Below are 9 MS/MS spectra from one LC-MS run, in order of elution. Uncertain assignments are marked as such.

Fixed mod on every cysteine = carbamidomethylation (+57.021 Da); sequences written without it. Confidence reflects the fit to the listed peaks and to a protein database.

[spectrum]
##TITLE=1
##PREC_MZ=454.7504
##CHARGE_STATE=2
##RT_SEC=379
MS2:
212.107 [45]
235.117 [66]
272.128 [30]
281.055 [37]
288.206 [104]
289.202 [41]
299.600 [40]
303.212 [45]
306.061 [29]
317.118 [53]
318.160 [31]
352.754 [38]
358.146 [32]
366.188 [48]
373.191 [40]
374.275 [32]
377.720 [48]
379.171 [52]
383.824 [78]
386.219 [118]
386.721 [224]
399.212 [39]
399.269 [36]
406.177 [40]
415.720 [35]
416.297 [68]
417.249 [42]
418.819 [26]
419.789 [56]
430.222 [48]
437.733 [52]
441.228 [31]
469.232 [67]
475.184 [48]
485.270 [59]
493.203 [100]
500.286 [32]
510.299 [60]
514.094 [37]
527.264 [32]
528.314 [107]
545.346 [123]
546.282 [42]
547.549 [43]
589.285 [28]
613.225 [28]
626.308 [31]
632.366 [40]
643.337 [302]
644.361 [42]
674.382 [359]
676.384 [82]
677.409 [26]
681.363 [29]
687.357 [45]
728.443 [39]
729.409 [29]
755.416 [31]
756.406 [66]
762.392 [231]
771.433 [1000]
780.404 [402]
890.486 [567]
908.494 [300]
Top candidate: HPEELRK (prob. 99%)
Calculated mass: 907.4876 Da
Precursor error: -1.4 ppm
Matched intensity: 43%
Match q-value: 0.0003
Residues whose order the peaks leave open: none
Ion assignments:
- y2, 303.212
- y3, 416.297
- y4, 545.346
- y5, 674.382
- y6, 771.433
- y6^2+, 386.219
- b2, 235.117
- b4, 493.203
- b6, 762.392
- y3-NH3, 399.269
- y4-NH3, 528.314
- b4-H2O, 475.184
- b6-NH3^2+, 373.191
- parent, 908.494

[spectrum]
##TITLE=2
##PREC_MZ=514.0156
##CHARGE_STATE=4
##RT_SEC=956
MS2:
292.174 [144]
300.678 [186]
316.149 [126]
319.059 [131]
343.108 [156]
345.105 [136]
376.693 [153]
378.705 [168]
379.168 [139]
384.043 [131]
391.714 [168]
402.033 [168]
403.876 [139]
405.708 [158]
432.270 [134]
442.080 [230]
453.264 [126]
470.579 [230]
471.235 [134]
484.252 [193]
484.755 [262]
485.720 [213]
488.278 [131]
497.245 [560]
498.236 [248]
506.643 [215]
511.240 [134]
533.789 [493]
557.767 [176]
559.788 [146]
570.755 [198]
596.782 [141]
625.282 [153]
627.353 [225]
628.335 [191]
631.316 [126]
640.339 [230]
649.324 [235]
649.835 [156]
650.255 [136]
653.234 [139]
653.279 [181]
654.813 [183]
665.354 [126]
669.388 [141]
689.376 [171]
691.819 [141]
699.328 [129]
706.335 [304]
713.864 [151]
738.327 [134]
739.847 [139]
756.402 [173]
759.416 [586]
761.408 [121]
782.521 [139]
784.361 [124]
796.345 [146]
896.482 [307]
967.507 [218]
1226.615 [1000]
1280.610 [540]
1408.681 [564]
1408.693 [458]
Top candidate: QRETLQACVAHAQEAGRK (prob. 90%)
Calculated mass: 2052.0283 Da
Precursor error: +2.4 ppm
Matched intensity: 42%
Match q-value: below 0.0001
Residues whose order the peaks leave open: Q1-L5, A12-K18
Ion assignments:
- y7, 759.416
- y8, 896.482
- y9, 967.507
- y9^2+, 484.252
- y10^2+, 533.789
- y11, 1226.615
- y12^2+, 649.324
- b5, 628.335
- b6, 756.402
- b6^2+, 378.705
- y12-NH3, 1280.610
- y13-NH3, 1408.681
- b4-H2O, 497.245
- b4-NH3, 498.236
- b7-NH3^2+, 405.708
- b8-NH3^2+, 485.720

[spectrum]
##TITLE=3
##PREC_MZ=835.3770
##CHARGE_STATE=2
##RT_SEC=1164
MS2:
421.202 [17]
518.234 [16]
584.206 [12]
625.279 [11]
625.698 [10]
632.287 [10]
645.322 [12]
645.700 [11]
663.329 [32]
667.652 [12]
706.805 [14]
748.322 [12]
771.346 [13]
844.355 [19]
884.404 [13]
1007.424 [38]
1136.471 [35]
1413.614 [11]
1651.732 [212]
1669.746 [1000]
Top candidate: EKYIEYGGPDGGDGGR (prob. 90%)
Calculated mass: 1668.7380 Da
Precursor error: +0.9 ppm
Matched intensity: 80%
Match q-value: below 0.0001
Residues whose order the peaks leave open: E1-K2, G7-D10, G11-G15
Ion assignments:
- y6, 518.234
- y10, 844.355
- y11, 1007.424
- y12, 1136.471
- y13^2+, 625.279
- y14^2+, 706.805
- b3, 421.202
- b5, 663.329
- b15^2+, 748.322
- b5-H2O, 645.322
- parent, 1669.746

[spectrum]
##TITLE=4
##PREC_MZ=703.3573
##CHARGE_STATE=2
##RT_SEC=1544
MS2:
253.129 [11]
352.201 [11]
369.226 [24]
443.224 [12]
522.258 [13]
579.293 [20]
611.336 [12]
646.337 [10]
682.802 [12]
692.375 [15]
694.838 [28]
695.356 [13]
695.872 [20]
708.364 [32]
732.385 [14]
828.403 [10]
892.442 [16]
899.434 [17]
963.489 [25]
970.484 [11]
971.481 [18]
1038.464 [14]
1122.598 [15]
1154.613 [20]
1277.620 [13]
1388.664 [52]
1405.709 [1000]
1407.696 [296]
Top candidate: KAGADAAEAVFAER (prob. 90%)
Calculated mass: 1404.6997 Da
Precursor error: +0.2 ppm
Matched intensity: 64%
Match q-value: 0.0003
Residues whose order the peaks leave open: A2-D5, A7-E8, A9-V10, F11-R14
Ion assignments:
- y4, 522.258
- y6, 692.375
- y8, 892.442
- y9, 963.489
- y13, 1277.620
- b5, 443.224
- parent-NH3^2+, 694.838
- parent, 1405.709
Probable co-eluting peptide: DHALAACGLEPPR/2 at m/z 703.84, with y3 369.226, y7 828.403, y8 899.434, b10 1038.464

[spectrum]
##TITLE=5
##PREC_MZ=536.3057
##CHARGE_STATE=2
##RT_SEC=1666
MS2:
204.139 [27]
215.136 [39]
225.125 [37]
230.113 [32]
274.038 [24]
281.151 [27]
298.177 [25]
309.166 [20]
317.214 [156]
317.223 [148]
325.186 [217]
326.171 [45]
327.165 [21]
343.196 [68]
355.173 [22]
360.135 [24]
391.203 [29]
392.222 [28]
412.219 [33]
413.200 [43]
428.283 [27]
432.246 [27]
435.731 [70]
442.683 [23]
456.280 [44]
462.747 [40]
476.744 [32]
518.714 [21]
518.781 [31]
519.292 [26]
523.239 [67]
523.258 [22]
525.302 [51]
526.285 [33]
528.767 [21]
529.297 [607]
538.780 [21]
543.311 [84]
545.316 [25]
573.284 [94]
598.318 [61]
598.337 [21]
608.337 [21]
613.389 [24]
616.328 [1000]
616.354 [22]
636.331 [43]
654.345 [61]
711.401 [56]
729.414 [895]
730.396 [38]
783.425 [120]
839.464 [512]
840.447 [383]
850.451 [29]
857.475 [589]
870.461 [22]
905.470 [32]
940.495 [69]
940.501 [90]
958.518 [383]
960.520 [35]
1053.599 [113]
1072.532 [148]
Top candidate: LTQLSPDLGK (prob. 99%)
Calculated mass: 1070.5972 Da
Precursor error: -0.3 ppm
Matched intensity: 76%
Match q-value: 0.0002
Residues whose order the peaks leave open: L8-K10
Ion assignments:
- y3, 317.214
- y4, 432.246
- y5, 529.297
- y6, 616.328
- y7, 729.414
- y8, 857.475
- y9, 958.518
- b2, 215.136
- b3, 343.196
- b4, 456.280
- b5, 543.311
- y6-H2O, 598.318
- y7-H2O, 711.401
- y8-H2O, 839.464
- y8-NH3, 840.447
- y9-H2O, 940.501
- b3-H2O, 325.186
- b3-NH3, 326.171
- b5-H2O, 525.302
- b5-NH3, 526.285
- b8-H2O, 850.451
- a4, 428.283
- int(TQ), 230.113
- int(LSP), 298.177
- int(LSPD), 413.200

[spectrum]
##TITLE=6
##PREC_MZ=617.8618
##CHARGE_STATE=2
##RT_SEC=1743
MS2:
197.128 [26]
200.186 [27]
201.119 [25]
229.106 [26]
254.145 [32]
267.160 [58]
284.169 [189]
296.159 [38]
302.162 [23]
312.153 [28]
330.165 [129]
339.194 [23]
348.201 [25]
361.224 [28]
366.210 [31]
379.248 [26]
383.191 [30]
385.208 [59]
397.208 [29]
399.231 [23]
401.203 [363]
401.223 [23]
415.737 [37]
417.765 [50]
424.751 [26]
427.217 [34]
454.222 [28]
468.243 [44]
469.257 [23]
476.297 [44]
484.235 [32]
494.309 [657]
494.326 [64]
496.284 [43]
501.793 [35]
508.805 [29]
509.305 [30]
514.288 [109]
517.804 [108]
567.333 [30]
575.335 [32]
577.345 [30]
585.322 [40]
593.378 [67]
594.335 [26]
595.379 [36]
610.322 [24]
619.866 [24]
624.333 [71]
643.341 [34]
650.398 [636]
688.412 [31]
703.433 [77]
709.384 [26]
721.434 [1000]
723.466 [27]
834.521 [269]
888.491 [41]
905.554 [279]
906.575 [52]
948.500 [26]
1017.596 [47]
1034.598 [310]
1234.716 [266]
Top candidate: TVEAIAGVPLHK (prob. 99%)
Calculated mass: 1233.7081 Da
Precursor error: +0.7 ppm
Matched intensity: 80%
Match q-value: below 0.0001
Residues whose order the peaks leave open: P9-L10, H11-K12
Ion assignments:
- y2, 284.169
- y4, 494.309
- y5, 593.378
- y6, 650.398
- y7, 721.434
- y7^2+, 361.224
- y8, 834.521
- y8^2+, 417.765
- y9, 905.554
- y10, 1034.598
- y10^2+, 517.804
- y11^2+, 567.333
- b3, 330.165
- b4, 401.203
- b5, 514.288
- b6, 585.322
- y3-H2O, 379.248
- y4-H2O, 476.297
- y10-H2O^2+, 508.805
- b3-H2O, 312.153
- b4-H2O, 383.191
- b5-H2O, 496.284
- b7-H2O, 624.333
- parent, 1234.716
- int(VP), 197.128
- int(PLH), 348.201
- int(EAIA), 385.208
- y10-H2O^2+ M+1, 509.305

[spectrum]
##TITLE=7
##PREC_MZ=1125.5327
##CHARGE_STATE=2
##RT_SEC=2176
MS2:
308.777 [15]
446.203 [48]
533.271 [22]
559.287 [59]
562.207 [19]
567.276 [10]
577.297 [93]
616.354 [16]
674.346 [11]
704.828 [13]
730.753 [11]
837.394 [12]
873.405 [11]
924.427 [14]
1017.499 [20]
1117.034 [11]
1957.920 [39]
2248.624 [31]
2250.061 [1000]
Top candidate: GYALTAPLTEDGHIDEGEYAK (prob. 60%)
Ion assignments:
- y5, 567.276
- y8, 924.427
- b6, 577.297
- b7, 674.346
- b6-H2O, 559.287
- parent, 2250.061

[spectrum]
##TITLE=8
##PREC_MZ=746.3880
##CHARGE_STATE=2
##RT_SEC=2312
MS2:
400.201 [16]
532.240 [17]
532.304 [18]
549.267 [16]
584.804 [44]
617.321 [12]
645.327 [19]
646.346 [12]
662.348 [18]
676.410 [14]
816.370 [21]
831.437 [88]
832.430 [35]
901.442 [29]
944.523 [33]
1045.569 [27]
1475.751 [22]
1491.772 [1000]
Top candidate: RQDFGPDFVALAR (prob. 60%)
Ion assignments:
- y6, 676.410
- b3, 400.201
- b7, 816.370
- parent, 1491.772
Probable co-eluting peptide: GLNYTLPMASAQVK/2 at m/z 746.89, with b5 549.267, b6 662.348, y8 831.437, y9 944.523, y10 1045.569

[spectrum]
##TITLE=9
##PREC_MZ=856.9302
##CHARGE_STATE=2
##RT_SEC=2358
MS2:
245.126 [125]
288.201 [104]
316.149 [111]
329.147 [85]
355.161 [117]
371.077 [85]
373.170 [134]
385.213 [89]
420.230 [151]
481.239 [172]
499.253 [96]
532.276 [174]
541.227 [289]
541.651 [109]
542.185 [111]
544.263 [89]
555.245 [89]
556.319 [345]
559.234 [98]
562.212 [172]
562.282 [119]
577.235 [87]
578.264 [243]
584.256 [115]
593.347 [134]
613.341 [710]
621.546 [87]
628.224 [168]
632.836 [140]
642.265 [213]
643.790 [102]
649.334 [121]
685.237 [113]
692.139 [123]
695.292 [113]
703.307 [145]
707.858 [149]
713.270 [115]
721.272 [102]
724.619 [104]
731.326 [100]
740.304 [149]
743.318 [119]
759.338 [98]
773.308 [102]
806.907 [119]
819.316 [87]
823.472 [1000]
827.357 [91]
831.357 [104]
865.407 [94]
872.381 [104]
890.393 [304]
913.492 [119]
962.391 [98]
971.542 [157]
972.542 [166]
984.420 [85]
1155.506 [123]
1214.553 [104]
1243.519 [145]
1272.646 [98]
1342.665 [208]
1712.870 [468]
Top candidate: AVEAAGEDFPLGPVGAGR (prob. 90%)
Calculated mass: 1711.8529 Da
Precursor error: -4.1 ppm
Matched intensity: 31%
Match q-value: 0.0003
Residues whose order the peaks leave open: A1-A4, A5-G6, E7-D8, P10-L11, P13-R18
Ion assignments:
- y6, 556.319
- y7, 613.341
- y9, 823.472
- y14, 1342.665
- b6, 499.253
- b8, 743.318
- b9, 890.393
- b6-H2O, 481.239
- b9-H2O, 872.381
- int(EAAG), 329.147

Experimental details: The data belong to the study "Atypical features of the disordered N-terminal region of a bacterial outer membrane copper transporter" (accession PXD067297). Material from Caulobacter vibrioides NA1000 was analysed. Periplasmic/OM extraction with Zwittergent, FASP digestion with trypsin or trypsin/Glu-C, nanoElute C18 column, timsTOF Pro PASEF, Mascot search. Proteins were subjected to digestion with trypsin. Acquisition instrument: timsTOF Pro.